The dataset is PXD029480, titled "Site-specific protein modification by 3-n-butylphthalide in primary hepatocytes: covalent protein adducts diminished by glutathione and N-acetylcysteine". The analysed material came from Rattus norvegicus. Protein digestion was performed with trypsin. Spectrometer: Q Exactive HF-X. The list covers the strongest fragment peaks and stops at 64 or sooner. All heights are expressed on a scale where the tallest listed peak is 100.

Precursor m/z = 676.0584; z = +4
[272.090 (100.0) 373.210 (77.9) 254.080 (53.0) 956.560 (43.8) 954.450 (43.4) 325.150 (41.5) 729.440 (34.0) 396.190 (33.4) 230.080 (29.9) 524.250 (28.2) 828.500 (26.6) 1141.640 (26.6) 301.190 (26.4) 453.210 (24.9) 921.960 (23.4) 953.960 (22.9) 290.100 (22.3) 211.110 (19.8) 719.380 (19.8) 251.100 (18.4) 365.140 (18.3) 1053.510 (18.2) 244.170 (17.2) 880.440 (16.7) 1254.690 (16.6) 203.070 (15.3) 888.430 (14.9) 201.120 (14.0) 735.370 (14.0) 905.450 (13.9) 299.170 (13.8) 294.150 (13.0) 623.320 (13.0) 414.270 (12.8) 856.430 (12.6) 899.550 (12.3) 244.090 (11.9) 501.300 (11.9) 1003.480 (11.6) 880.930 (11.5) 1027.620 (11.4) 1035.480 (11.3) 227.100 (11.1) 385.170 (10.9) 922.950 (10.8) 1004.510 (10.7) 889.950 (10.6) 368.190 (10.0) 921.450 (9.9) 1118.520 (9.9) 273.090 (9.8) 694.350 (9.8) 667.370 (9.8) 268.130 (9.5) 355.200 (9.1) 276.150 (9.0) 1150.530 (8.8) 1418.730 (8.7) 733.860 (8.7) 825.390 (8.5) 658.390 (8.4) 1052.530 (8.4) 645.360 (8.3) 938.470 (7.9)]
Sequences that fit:
- DSSLGGDYM[Oxidation]GVHPM[Oxidation]GLFWSMKPEK | 85%
- DSSLGGDYM[Oxidation]GVHPMGLFWSM[Oxidation]KPEK | 15%
These differ only in where the modification sits.
Calculated mass: 2700.2022 Da
Precursor mass error: +0.8 ppm
Bonds covered: 12 of 23
Protein: Bile acid-CoA:amino acid N-acyltransferase (Baat, Q63276)
Residues: 63-86
Protein's organism: Rattus norvegicus
Precursor neutral mass: 2700.204 Da
Peak labels under the best match: 203.070 b2; 230.080 int GGD; 272.090 b3-H2O; 276.150 y2; 290.100 b3; 355.200 y3-H2O; 373.210 y3; 385.170 b4-H2O; 501.300 y4; 719.380 y6; 733.860 y12 2+; 880.440 y15 2+; 888.430 y7-NH3; 905.450 y7; 921.960 y16-CH4SO 2+; 953.960 y16 2+; 1035.480 y17 2+; 1052.530 y8